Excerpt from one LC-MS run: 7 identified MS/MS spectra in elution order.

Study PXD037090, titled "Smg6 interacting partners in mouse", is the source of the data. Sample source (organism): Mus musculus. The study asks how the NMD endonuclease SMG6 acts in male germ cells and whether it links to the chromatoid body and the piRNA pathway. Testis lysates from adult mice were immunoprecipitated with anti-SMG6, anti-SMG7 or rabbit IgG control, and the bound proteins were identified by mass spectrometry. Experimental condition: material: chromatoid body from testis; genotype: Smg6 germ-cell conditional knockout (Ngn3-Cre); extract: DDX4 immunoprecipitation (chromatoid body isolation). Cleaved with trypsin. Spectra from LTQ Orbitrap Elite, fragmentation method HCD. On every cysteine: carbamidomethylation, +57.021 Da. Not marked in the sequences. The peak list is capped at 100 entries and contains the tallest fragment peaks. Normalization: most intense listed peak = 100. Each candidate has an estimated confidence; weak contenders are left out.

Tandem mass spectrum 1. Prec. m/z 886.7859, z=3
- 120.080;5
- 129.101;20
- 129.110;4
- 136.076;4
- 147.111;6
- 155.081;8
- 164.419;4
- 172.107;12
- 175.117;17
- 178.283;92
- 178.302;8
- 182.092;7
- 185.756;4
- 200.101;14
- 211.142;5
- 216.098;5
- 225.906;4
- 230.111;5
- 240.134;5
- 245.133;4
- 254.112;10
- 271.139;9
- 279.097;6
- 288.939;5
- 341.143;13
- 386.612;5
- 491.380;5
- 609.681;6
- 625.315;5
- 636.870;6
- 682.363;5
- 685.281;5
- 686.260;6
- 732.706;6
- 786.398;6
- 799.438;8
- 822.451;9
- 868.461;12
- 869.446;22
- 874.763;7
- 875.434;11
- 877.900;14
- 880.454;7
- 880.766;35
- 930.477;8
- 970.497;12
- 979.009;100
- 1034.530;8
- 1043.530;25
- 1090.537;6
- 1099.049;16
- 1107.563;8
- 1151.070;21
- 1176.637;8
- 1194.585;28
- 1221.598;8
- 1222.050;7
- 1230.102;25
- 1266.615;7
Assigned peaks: [(175.117, "y1"), (636.870, "y11^2+"), (822.451, "y14^2+"), (930.477, "y16^2+"), (979.009, "y17^2+"), (1043.530, "y18^2+"), (1107.563, "y19^2+"), (1151.070, "y20^2+"), (1194.585, "y21^2+"), (1230.102, "y22^2+"), (200.101, "b2"), (271.139, "b3"), (970.497, "y17-NH3^2+"), (1034.530, "y18-H2O^2+"), (1099.049, "y19-NH3^2+"), (1221.598, "y22-NH3^2+"), (182.092, "b2-H2O"), (254.112, "b3-NH3"), (341.143, "b4-NH3"), (685.281, "b7-NH3"), (172.107, "a2"), (880.766, "p-H2O^3+"), (216.098, "int(SQ)"), (230.111, "int(AAS)")]
Interpretation: QAASSQEPSELEELRGKNESLTVR
Estimated confidence: strong, 90%
Modified residues: none
Mass error: +3.8 ppm
Explained intensity: 55%
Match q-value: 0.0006
Order taken from the database: Q1-A2, S9-E10, L11-E13, L14-V23

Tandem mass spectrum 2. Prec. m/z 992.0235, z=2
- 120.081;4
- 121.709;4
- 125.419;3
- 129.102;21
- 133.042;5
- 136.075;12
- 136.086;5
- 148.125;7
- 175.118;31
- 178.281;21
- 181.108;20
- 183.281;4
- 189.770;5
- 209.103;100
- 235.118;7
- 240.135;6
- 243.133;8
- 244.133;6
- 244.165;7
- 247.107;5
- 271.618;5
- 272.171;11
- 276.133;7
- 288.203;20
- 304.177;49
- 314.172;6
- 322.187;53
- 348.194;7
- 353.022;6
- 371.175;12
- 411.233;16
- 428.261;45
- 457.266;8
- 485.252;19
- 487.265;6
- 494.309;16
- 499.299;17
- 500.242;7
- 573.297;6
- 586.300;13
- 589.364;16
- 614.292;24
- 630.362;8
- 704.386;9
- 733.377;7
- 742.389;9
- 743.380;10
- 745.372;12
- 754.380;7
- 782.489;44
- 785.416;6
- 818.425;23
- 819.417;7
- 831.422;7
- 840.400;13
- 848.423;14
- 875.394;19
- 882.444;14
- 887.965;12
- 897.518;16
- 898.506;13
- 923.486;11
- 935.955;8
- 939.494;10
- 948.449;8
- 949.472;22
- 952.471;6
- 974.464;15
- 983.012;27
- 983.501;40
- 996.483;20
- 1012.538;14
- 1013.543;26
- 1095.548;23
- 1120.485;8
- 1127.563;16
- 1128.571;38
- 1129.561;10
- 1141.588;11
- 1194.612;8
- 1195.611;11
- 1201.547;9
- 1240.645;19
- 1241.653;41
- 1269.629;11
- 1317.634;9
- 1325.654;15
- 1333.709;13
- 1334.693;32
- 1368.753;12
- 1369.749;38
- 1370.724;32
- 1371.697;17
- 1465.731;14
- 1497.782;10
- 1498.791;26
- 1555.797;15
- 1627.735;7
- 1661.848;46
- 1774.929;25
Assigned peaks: [(175.118, "y1"), (428.261, "y4"), (499.299, "y5"), (782.489, "y8"), (897.518, "y9"), (1012.538, "y10"), (1127.563, "y11"), (1240.645, "y12"), (1368.753, "y13"), (1497.782, "y14"), (209.103, "b2"), (322.187, "b3"), (485.252, "b4"), (614.292, "b5"), (742.389, "b6"), (411.233, "y4-NH3"), (304.177, "b3-H2O"), (1465.731, "b13-H2O"), (733.377, "b13-H2O^2+"), (181.108, "a2"), (586.300, "a5"), (983.012, "p-NH3^2+"), (348.194, "int(AIY)"), (136.075, "imm Y"), (1013.543, "y10 13C"), (1128.571, "y11 13C"), (1241.653, "y12 13C"), (1369.749, "y13 13C"), (1498.791, "y14 13C")]
Interpretation: HAIYEKLDDDGLIAPGVR as its M+1 isotope
Estimated confidence: strong, 90%
Modified residues: none
Explained intensity: 47%
Order taken from the database: H1-A2, G11-I13, P15-V17

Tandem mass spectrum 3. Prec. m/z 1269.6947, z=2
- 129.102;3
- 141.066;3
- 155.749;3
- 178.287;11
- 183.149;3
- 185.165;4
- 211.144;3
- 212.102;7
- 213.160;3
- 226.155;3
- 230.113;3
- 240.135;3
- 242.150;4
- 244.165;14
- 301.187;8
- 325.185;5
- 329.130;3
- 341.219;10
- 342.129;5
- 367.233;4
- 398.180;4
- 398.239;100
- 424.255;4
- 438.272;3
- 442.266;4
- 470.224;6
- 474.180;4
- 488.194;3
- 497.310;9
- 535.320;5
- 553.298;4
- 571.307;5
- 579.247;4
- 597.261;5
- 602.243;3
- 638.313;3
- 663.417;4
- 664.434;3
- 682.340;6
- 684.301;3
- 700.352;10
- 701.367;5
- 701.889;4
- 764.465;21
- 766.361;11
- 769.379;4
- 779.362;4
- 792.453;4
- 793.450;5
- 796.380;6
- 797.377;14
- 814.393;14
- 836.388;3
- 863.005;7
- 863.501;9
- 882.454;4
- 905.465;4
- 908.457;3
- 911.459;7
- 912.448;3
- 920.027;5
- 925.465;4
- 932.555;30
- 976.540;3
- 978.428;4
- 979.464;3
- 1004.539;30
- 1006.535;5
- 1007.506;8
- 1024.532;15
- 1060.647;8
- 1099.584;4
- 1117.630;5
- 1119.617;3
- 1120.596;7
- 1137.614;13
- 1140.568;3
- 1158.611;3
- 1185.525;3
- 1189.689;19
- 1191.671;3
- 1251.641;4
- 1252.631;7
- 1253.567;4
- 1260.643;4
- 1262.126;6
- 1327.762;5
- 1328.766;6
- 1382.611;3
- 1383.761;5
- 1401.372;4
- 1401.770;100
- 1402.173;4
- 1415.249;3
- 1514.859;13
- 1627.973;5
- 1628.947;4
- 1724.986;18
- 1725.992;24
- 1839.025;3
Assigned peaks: [(244.165, "y2"), (301.187, "y3"), (398.239, "y4"), (497.310, "y5"), (764.465, "y8"), (932.555, "y10"), (1060.647, "y11"), (1189.689, "y12"), (1401.770, "y14"), (1514.859, "y15"), (1724.986, "y17"), (863.005, "y17^2+"), (1839.025, "y18"), (920.027, "y18^2+"), (1099.584, "y21^2+"), (213.160, "b2"), (341.219, "b3"), (442.266, "b4"), (571.307, "b5"), (700.352, "b6"), (814.393, "b7"), (1024.532, "b9"), (1137.614, "b10"), (1119.617, "b21^2+"), (129.102, "y1-H2O"), (226.155, "y2-H2O"), (1383.761, "y14-H2O"), (424.255, "b4-H2O"), (553.298, "b5-H2O"), (682.340, "b6-H2O"), (796.380, "b7-H2O"), (797.377, "b7-NH3"), (1007.506, "b9-NH3"), (1120.596, "b10-NH3"), (185.165, "a2"), (183.149, "int(PL-CO)"), (211.144, "int(PL)"), (212.102, "int(NP)"), (230.113, "int(QT)"), (242.150, "int(LQ)"), (325.185, "int(NPL)"), (342.129, "int(PDE)"), (367.233, "int(PGLV)"), (438.272, "int(NPLL)"), (470.224, "int(PDEK)"), (474.180, "int(TEEN)"), (535.320, "int(PAPGLV)"), (638.313, "int(PDEKPA)"), (863.501, "y17^2+ 13C"), (1725.992, "y17 13C")]
Interpretation: VLQTEENPLLPDEKPAPGLVPGPK
Estimated confidence: very strong, 99%
Modified residues: none
Mass error: +0.3 ppm
Explained intensity: 71%
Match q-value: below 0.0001
Order taken from the database: V1-L2, P8-L9, P11-D12, P15-A16, P17-L19, P23-K24

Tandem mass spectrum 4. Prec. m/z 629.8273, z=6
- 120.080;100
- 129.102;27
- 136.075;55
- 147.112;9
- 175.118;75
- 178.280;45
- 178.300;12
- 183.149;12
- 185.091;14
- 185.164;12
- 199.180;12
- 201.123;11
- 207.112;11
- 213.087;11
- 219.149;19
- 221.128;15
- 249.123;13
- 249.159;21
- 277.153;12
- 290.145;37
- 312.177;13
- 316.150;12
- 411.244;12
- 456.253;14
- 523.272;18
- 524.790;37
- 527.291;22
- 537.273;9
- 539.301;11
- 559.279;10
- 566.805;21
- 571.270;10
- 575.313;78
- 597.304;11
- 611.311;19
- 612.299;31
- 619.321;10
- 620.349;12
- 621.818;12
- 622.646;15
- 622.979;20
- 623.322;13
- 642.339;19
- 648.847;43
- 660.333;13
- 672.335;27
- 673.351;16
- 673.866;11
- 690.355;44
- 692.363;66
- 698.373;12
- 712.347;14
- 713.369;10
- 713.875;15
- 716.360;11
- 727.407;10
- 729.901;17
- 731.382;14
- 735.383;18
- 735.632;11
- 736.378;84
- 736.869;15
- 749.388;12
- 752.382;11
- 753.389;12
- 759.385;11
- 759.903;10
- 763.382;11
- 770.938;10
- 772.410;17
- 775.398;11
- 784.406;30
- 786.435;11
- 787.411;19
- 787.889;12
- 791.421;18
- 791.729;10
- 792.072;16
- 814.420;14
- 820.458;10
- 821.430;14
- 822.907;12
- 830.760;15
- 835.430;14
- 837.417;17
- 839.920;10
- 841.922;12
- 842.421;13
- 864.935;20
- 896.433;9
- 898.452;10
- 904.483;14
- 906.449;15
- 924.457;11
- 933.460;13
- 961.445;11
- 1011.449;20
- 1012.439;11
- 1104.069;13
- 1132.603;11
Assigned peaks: [(175.118, "y1"), (312.177, "y2"), (411.244, "y3"), (539.301, "y4"), (524.790, "y9^2+"), (575.313, "y10^2+"), (648.847, "y11^2+"), (692.363, "y12^2+"), (784.406, "y14^2+"), (523.272, "y14^3+"), (841.922, "y15^2+"), (898.452, "y16^2+"), (456.253, "b4"), (527.291, "b5"), (690.355, "b6"), (837.417, "b7"), (924.457, "b8"), (864.935, "b15^2+"), (933.460, "b16^2+"), (622.646, "b16^3+"), (660.333, "b17^3+"), (1104.069, "b19^2+"), (736.378, "b19^3+"), (1132.603, "y10-NH3"), (566.805, "y10-NH3^2+"), (775.398, "y14-H2O^2+"), (906.449, "b8-H2O"), (559.279, "b10-NH3^2+"), (185.091, "int(SP)"), (213.087, "int(DP)"), (221.128, "int(FT-CO)"), (249.123, "int(FT)"), (120.080, "imm F"), (136.075, "imm Y"), (622.979, "b16^3+ 13C"), (842.421, "y15^2+ 13C")]
Interpretation: IRADAYFSPIHSQLEHLLDPSSFTGRAPQQVHR
Estimated confidence: very strong, 99%
Modified residues: none
Mass error: +0.4 ppm
Explained intensity: 51%
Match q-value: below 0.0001
Order taken from the database: I1-D4, P9-E15, P20-S21, G25-Q29

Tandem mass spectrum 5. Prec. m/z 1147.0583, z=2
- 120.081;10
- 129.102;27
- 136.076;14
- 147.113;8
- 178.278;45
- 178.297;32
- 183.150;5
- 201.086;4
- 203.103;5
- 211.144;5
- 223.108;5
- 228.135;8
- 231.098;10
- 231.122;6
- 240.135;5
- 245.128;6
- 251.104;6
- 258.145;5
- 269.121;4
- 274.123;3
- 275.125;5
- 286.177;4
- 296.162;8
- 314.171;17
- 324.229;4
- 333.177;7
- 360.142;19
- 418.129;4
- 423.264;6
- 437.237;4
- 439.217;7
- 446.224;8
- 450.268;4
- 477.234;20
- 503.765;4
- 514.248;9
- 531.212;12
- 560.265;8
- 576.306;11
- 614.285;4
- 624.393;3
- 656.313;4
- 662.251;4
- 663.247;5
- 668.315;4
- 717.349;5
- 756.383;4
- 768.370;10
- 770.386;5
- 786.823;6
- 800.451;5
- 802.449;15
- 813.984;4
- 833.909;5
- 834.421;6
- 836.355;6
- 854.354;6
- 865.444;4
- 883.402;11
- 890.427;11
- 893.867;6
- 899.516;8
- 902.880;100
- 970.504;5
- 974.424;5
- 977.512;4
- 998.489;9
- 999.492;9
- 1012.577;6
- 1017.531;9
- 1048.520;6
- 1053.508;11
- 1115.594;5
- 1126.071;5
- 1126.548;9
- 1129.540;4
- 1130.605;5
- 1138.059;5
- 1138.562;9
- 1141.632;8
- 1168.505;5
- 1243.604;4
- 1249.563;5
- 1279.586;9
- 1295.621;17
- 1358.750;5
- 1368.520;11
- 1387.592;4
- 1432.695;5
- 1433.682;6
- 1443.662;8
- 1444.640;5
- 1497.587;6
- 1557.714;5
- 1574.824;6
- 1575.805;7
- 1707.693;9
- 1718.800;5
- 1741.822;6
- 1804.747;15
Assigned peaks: [(147.113, "y1"), (333.177, "y3"), (802.449, "y7"), (1017.531, "y9"), (1130.605, "y10"), (1358.750, "y12"), (1574.824, "y14"), (251.104, "b2"), (129.102, "y1-H2O"), (258.145, "y2-H2O"), (223.108, "a2"), (1138.059, "p-H2O^2+"), (1138.562, "p-NH3^2+"), (120.081, "imm F"), (136.076, "imm Y")]
Interpretation: SYFSSFTDDIISQPMLKGEK
Estimated confidence: strong, 90%
Modified residues: none
Mass error: +1.6 ppm
Explained intensity: 16%
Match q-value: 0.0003
Order taken from the database: S1-Y2, F3-F6, T7-D8, D9-I10, S12-Q13, P14-K17, G18-E19

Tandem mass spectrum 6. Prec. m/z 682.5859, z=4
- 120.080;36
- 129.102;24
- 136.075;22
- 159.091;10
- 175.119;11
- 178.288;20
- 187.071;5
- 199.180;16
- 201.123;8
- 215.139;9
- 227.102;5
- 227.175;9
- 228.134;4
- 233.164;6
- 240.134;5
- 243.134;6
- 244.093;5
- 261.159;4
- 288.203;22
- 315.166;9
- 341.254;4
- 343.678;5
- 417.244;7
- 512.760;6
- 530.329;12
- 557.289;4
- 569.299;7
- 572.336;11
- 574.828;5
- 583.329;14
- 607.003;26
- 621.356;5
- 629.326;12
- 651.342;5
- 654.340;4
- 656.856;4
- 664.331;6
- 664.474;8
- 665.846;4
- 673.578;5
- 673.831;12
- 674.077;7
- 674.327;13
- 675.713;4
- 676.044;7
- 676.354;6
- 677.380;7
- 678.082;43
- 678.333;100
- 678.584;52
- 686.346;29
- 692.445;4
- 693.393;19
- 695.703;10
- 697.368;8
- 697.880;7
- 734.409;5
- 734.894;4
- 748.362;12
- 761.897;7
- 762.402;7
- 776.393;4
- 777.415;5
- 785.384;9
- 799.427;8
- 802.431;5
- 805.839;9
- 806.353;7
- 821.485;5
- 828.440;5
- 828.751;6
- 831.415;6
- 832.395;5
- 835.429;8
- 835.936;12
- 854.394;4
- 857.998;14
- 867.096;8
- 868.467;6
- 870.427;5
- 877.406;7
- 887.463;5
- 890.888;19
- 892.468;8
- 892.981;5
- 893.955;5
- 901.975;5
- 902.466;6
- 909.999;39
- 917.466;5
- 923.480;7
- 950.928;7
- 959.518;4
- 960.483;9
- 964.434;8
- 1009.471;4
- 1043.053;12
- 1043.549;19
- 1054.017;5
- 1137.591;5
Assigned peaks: [(175.119, "y1"), (288.203, "y2"), (417.244, "y3"), (530.329, "y4"), (693.393, "y5"), (821.485, "y6"), (761.897, "y11^2+"), (835.429, "y12^2+"), (557.289, "y12^3+"), (960.483, "y14^2+"), (748.362, "y16^3+"), (828.751, "y18^3+"), (244.093, "b2"), (678.082, "p-H2O^4+"), (678.333, "p-NH3^4+"), (120.080, "imm F"), (136.075, "imm Y"), (159.091, "imm W"), (678.584, "p-NH3^4+ 13C"), (762.402, "y11^2+ 13C"), (835.936, "y12^2+ 13C")]
Interpretation: ENLQHWSYFEKEWEKYLELR
Estimated confidence: very strong, 99%
Modified residues: none
Mass error: +0.6 ppm
Explained intensity: 38%
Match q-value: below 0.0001
Order taken from the database: E1-N2, L3-Q4, H5-W6, S7-Y8, E10-E14

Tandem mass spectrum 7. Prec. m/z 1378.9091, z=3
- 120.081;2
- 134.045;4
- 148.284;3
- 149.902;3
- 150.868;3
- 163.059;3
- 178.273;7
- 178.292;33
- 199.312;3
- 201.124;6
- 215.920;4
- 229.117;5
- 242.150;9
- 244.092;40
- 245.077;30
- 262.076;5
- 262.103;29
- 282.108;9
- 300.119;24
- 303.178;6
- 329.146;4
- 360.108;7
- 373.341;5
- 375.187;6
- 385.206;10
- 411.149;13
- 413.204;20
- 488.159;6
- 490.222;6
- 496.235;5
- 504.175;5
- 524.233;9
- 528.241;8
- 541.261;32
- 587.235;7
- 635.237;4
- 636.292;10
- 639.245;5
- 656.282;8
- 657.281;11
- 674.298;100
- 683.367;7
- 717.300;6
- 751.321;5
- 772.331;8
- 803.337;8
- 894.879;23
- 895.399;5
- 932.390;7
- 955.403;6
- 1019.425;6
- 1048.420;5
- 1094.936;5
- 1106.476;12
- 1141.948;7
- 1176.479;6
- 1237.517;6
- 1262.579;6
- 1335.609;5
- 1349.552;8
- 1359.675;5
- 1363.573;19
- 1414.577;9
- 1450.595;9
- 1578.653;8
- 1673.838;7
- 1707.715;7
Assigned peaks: [(134.045, "y1"), (262.103, "y2"), (375.187, "y3"), (490.222, "y4"), (674.298, "y6"), (803.337, "y7"), (932.390, "y8"), (244.092, "b3"), (488.159, "b5"), (587.235, "b6"), (1106.476, "b10"), (1363.573, "b12"), (1450.595, "b13"), (1578.653, "b14"), (1707.715, "b15"), (245.077, "y2-NH3"), (656.282, "y6-H2O"), (657.281, "y6-NH3"), (1176.479, "y10-H2O"), (717.300, "b13-NH3^2+"), (1141.948, "b20-NH3^2+"), (201.124, "int(DI-CO)"), (229.117, "int(DI)"), (242.150, "int(LQ)"), (282.108, "int(PSD-H2O)"), (300.119, "int(PSD)"), (413.204, "int(PSDL)"), (541.261, "int(PSDLQ)"), (120.081, "imm F")]
Interpretation: GADEDVDTFRQESQENSYDIDQGNLNFDEEPSDLQD
Estimated confidence: strong, 90%
Modified residues: none
Mass error: +1.2 ppm
Explained intensity: 62%
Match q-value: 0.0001
Order taken from the database: G1-D3, E4-D5, D7-R10, Q11-E12, N16-D28, P31-S32